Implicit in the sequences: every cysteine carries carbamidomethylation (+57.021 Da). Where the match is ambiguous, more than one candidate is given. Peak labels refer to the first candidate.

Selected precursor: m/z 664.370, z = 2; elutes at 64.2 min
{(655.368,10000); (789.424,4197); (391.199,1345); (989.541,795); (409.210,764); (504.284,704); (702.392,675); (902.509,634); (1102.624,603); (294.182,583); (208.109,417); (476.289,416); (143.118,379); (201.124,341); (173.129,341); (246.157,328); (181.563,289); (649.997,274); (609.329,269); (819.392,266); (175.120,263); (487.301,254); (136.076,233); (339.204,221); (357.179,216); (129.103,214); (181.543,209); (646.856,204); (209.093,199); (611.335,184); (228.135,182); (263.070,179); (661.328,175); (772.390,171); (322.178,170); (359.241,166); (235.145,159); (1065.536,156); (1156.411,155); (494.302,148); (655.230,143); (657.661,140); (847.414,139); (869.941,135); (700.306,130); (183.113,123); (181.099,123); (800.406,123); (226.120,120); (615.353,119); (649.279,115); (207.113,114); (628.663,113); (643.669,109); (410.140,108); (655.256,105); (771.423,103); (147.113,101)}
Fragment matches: 175.120 [y1] | 246.157 [y2] | 359.241 [y3] | 487.301 [y4] | 702.392 [y6] | 789.424 [y7] | 902.509 [y8] | 989.541 [y9] | 1102.624 [y10] | 226.120 [b2] | 339.204 [b3] | 208.109 [b2-H2O] | 209.093 [b2-NH3] | 322.178 [b3-NH3] | 409.210 [b4-NH3] | 609.329 [b6-NH3] | 655.368 [precursor-H2O 2+] | 173.129 [internal IS-CO] | 183.113 [internal IS-H2O] | 201.124 [internal IS]
Call: QPISISSQQLAR [99%]
Mods: none
Formula: C56H98N18O19
Theoretical neutral mass: 1326.7256 Da
Bond coverage: 9 of 11
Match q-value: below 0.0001
Protein match: Carbonic anhydrase 13 (Ca13, Q9D6N1)
Organism: Mus musculus
Observed mass: 1326.725 Da

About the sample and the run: The sample is from Mus musculus. Sample conditions: strain: immortalized bone-marrow-derived macrophages (iBMDM); material: cells; genotype: wild type; treatment: Pam3CSK4 priming then transfected Kdo2-lipid A (double stimulation); time: 6 h priming then 24 h transfection. The protease used was trypsin. The instrument was LTQ Orbitrap Elite, and the fragmentation method was HCD.